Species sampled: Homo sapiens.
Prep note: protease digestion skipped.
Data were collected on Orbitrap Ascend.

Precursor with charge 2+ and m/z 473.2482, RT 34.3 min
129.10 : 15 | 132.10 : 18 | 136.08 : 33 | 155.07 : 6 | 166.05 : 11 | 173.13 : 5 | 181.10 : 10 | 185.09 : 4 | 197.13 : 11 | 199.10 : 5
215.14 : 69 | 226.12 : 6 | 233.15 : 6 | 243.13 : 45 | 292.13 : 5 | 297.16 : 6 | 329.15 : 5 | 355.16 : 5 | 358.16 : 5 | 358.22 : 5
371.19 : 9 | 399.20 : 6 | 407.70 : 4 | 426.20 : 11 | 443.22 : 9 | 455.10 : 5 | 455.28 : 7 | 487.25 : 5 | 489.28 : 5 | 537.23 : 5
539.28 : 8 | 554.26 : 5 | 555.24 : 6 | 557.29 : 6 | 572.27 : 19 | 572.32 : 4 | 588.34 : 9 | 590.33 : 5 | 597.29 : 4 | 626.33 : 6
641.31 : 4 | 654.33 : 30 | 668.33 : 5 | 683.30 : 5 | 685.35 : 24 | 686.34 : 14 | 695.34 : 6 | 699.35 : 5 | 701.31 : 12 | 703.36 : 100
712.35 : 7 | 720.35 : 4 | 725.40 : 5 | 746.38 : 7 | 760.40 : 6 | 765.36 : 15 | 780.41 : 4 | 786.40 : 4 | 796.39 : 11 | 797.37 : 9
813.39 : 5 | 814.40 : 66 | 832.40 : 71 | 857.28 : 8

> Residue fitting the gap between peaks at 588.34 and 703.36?
The peaks are 115.02 apart, matching aspartate (D) with residue mass 115.03.

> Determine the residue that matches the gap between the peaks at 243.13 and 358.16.
The spacing of 115.03 matches aspartate (D), whose residue mass is 115.03.

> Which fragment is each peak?
y1 132.10, y5 588.34, y6 703.36, y7 832.40, b2 243.13, b3 358.16, b5 557.29, b6 685.35, b7 814.40, b7++ 407.70, y3-H2O 371.19, y6-NH3 686.34, b5-H2O 539.28, b6-NH3 668.33, b7-H2O 796.39, b7-NH3 797.37, a2 215.14, a7 786.40, internal AQE 329.15, internal DKAQ 443.22

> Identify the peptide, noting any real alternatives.
LEDKAQEL - secure, 99%

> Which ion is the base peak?
The annotation at m/z 703.36 is y6, which stands for the last 6 residues (DKAQEL), charge 1+.

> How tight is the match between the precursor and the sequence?
theoretical_mz=473.2480; error=+0.4 ppm.

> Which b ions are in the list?
b2, b3, b5, b6 and b7.